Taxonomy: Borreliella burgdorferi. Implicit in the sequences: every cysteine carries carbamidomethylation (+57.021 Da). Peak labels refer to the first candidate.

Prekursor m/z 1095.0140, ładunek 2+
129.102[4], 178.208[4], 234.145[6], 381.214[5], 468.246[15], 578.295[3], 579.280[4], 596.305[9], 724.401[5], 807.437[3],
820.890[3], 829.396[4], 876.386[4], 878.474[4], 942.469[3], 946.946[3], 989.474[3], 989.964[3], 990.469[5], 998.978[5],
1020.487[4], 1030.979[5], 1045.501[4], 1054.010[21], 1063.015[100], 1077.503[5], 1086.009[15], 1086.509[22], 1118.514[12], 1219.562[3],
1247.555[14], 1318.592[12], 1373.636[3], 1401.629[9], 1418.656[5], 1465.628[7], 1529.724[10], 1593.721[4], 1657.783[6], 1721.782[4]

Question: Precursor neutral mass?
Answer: 2188.013 Da. Working: subtract the proton mass 1.00728 from the m/z, then multiply by 2.

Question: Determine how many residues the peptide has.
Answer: Peptide length = 18 residues.

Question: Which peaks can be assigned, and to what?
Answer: y2 +SK (234.145) | y3 +F (381.214) | y4 +S (468.246) | y5 +Q (596.305) | y6 +K (724.401) | y8 +AM[+15.9949] (942.469) | b7 (876.386) | b8 +L (989.474) | b9 +E (1118.514) | b10 +E (1247.555) | b11 +A (1318.592) | b12 +M[+15.9949] (1465.628) | b13 +K (1593.721) | b14 +Q (1721.782) | y1-H2O (129.102) | y5-H2O (578.295) | y5-NH3 (579.280) | y7-CH4SO (807.437) | y8-CH4SO (878.474) | b12-CH4SO (1401.629) | b13-CH4SO (1529.724) | b14-CH4SO (1657.783) | a10 (1219.562) | precursor-CH4SO++ (1063.015) | precursor-H2O++ (1086.009) | precursor-NH3++ (1086.509)

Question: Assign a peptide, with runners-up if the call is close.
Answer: EFNEAERLEEAM[+15.9949]KQSFSK, near certain

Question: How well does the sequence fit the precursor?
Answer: Error in ppm: +1.3 (calculated m/z 1095.0126).

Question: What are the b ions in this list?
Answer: b7, b8, b9, b10, b11, b12, b13 and b14.